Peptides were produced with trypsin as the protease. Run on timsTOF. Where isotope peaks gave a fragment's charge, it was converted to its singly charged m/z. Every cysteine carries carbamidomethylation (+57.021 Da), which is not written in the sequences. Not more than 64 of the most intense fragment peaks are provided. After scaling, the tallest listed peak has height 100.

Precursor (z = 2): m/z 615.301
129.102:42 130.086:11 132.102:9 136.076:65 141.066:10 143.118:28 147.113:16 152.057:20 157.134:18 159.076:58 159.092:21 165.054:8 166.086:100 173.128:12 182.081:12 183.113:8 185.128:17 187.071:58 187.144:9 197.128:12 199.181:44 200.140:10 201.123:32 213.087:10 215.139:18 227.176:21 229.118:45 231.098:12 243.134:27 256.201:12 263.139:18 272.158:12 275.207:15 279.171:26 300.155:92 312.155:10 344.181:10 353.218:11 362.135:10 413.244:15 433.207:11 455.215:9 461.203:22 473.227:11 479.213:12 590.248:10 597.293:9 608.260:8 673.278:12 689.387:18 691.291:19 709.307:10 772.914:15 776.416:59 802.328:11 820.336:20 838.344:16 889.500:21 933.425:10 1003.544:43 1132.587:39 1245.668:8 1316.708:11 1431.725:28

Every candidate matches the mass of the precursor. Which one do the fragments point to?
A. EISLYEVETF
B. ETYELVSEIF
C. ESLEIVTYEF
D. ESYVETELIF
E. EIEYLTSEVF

The answer is D, ESYVETELIF.

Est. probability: 0.99
Peak labels:
- imm(Y), 136.076
- y1, 166.086
- y2, 279.171
- internal-TEL, 344.181
- b3-18, 362.135
- b4-18, 461.203
- internal-ETEL, 473.227
- b4, 479.213
- b5-18, 590.248
- b5, 608.260
- b6-18, 691.291
- b6, 709.307
- b7-18, 820.336
- b7, 838.344
- b8-18, 933.425